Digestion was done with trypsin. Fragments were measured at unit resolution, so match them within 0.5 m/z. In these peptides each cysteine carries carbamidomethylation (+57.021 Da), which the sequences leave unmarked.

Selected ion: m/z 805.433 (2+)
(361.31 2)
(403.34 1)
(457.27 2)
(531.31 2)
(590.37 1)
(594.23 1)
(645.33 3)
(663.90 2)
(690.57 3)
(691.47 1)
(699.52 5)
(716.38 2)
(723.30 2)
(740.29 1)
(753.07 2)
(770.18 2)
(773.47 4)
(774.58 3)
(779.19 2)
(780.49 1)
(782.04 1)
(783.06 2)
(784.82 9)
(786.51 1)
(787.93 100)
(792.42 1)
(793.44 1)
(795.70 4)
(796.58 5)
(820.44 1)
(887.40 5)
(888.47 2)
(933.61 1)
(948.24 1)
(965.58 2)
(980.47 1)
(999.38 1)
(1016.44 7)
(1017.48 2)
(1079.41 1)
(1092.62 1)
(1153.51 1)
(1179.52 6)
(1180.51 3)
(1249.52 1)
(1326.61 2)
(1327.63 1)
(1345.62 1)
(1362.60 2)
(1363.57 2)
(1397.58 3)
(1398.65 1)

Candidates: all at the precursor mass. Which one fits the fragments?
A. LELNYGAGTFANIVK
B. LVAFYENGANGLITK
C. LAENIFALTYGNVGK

B, i.e. LVAFYENGANGLITK. Matches among the b and y ions: 3 for A, 19 for B and 0 for C.

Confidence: very high
Labelled peaks: 531.31 = y5; 645.33 = y6; 773.47 = y8; 887.40 = y9; 1016.44 = y10; 1179.52 = y11; 663.90 = y12++; 1397.58 = y13; 1079.41 = b10; 1249.52 = b12; 1362.60 = b13; 796.58 = prec-H2O++; 774.58 = y8 isotope; 888.47 = y9 isotope; 1017.48 = y10 isotope; 1180.51 = y11 isotope; 1363.57 = b13 isotope; 1398.65 = y13 isotope